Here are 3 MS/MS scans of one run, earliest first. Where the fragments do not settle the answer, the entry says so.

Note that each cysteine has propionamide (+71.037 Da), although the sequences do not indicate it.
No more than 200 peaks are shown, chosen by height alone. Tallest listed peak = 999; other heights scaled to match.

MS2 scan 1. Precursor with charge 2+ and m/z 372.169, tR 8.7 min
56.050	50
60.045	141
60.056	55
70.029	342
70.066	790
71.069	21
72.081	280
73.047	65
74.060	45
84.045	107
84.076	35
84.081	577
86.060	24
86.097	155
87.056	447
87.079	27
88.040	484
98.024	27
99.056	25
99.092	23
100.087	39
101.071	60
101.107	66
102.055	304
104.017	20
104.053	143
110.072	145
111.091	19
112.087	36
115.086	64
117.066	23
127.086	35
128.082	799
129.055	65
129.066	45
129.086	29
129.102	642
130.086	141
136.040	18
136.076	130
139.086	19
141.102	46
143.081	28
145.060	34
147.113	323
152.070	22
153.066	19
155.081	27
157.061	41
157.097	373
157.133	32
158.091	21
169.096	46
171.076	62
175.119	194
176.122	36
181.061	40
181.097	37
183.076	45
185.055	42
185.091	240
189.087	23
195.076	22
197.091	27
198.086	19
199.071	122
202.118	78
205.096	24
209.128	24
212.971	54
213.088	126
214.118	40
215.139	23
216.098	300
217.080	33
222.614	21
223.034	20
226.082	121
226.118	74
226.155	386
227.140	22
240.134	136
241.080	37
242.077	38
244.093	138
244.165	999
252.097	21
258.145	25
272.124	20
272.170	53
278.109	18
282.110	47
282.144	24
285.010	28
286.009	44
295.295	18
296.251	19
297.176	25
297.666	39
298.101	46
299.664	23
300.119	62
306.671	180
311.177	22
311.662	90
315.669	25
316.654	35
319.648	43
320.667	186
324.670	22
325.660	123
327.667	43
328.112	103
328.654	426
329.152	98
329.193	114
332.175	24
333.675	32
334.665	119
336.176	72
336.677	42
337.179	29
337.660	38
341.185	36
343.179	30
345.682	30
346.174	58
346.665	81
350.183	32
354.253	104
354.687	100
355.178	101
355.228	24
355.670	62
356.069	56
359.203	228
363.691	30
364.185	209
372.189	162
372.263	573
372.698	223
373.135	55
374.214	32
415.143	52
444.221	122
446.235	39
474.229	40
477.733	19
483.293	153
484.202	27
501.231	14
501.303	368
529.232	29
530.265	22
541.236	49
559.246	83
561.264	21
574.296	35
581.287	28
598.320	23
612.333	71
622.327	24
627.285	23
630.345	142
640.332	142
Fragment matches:
175.119 y1 +R
272.170 y2 +P
329.193 y3 +G
444.221 y4 +D
222.614 y4²⁺
559.246 y5 +D
185.091 b2 +PS
300.119 b3 +D
415.143 b4 +D
158.091 y1-NH3
541.236 y5-H2O
282.110 b3-H2O
157.097 a2
272.124 a3
60.045 Imm-S
70.066 Imm-P
88.040 Imm-D
112.087 Imm-R-NH3
71.069 Imm-P+i
176.122 y1+i
Best match: PSDDGPR
Confidence in the match: 40%

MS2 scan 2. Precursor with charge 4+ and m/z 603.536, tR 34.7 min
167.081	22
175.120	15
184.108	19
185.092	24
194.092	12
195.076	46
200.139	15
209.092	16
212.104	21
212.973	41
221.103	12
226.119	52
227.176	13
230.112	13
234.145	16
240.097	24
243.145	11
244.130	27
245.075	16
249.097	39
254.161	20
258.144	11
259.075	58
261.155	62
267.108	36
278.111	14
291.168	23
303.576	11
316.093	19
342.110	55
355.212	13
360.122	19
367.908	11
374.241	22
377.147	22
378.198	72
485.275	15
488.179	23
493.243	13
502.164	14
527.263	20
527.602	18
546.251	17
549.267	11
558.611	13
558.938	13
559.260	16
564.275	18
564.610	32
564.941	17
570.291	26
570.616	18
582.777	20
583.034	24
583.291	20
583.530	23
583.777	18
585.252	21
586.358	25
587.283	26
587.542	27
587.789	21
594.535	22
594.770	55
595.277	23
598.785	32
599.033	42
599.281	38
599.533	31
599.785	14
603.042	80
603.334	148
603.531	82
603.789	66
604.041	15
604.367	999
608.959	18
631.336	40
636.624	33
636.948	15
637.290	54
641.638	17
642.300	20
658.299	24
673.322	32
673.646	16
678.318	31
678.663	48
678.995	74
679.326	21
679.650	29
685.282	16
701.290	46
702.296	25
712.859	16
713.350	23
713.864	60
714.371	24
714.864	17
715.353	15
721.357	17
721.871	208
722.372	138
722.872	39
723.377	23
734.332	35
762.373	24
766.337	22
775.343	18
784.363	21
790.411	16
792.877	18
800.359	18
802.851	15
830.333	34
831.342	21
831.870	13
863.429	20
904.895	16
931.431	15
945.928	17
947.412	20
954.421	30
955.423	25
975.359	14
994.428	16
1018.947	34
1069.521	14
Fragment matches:
261.155 y2 +NK
374.241 y3 +L
631.336 y5 +EQ
762.373 y6 +M
863.429 y7 +T
721.871 y12²⁺
790.411 y13²⁺ +H
527.263 y13³⁺
570.291 y14³⁺ +E
641.638 y16³⁺ +VD
230.112 b2 +QT
637.290 b16³⁺
243.145 y2-H2O
244.130 y2-NH3
485.275 y4-NH3
712.859 y12-H2O²⁺
713.350 y12-NH3²⁺
212.104 b2-H2O
685.282 b6-H2O
766.337 b13-NH3²⁺
599.033 precursor-H2O⁴⁺
599.281 precursor-NH3⁴⁺
527.602 y13³⁺+i
599.533 precursor-NH3⁴⁺+i
599.785 precursor-NH3⁴⁺+2i
722.372 y12²⁺+i
722.872 y12²⁺+2i
723.377 y12²⁺+3i
Best match: QTMQVDEHPRPQTTMEQLNK
Confidence in the match: 90%
Share of listed intensity explained: 22%; Cleavages seen: 11 of 19

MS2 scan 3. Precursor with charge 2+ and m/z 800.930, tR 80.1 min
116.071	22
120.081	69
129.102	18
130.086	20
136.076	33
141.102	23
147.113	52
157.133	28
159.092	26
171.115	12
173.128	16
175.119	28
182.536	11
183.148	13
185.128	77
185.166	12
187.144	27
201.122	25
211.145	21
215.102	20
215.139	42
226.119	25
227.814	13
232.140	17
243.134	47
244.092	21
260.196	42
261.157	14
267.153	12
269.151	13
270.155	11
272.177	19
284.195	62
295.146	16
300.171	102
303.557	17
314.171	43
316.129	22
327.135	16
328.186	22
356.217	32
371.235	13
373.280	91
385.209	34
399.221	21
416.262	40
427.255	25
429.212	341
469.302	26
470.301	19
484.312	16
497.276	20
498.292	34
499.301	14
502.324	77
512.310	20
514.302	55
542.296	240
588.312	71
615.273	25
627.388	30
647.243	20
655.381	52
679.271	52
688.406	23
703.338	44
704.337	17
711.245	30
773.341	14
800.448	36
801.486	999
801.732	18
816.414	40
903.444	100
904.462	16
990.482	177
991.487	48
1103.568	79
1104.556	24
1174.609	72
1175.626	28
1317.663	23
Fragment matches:
175.119 y1 +R
232.140 y2 +G
416.262 y4 +LA
588.312 y6 +GD
703.338 y7 +D
816.414 y8 +L
903.444 y9 +S
990.482 y10 +S
1103.568 y11 +L
1174.609 y12 +A
1317.663 y13 +E[+14.0157]
185.128 b2 +LA
284.195 b3 +V
427.255 b4 +E[+14.0157]
498.292 b5 +A
157.133 a2
314.171 internal-AVE[+14.0157]
328.186 internal-E[+14.0157]AL
385.209 internal-AVE[+14.0157]A
499.301 b5+i
704.337 y7+i
991.487 y10+i
Best match: LAVE[+14.0157]ALSSLDGDLAGR
Confidence in the match: 90%
Share of listed intensity explained: 26%; Cleavages seen: 12 of 15; Protein match: Creatine kinase B-type (CKB, Q5EA61); Protein positions: 157-172; Taxon: Bos taurus

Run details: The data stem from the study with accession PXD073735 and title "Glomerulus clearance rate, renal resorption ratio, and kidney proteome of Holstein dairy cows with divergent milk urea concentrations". Species: Bos taurus. Sample conditions: strain: German Holstein; material: kidney cortex and medulla; medium: total mixed ration, 15% crude protein. The enzyme used for digestion was trypsin. The instrument was Q Exactive HF.